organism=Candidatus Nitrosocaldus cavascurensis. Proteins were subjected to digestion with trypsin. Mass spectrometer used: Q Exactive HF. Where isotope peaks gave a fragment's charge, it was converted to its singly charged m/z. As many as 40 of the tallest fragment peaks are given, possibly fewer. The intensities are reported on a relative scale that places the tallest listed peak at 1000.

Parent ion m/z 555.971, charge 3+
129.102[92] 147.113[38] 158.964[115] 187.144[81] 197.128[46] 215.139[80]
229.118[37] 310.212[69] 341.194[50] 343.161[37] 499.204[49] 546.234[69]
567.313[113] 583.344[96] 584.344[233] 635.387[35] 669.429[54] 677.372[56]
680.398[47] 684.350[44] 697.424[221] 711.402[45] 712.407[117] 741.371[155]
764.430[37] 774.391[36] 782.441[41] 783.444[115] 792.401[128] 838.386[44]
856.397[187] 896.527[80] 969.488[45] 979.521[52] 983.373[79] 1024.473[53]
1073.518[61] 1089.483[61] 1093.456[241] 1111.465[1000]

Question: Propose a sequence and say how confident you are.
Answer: KIDINILDGPM(+15.99)VGHK 99%

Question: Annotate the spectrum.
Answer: y(1) +K (147.113), y(3) +GH (341.194), y(6) +PM(+15.99)V (684.350), y(7) +G (741.371), y(8) +D (856.397), y(9) +L (969.488), b(5) (584.344), b(6) +I (697.424), y(1)-H2O (129.102), y(7)-CH4SO (677.372), y(8)-CH4SO (792.401), y(8)-H2O (838.386), b(5)-NH3 (567.313), b(6)-NH3 (680.398), a(6) (669.429), internal DIN (343.161)

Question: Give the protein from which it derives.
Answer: SRPBCC family protein (NCAV_1081, A0A2K5ARI7), residues 73 to 87.

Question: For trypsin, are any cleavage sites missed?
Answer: 1, after K1.

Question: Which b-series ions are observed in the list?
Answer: b5 and b6.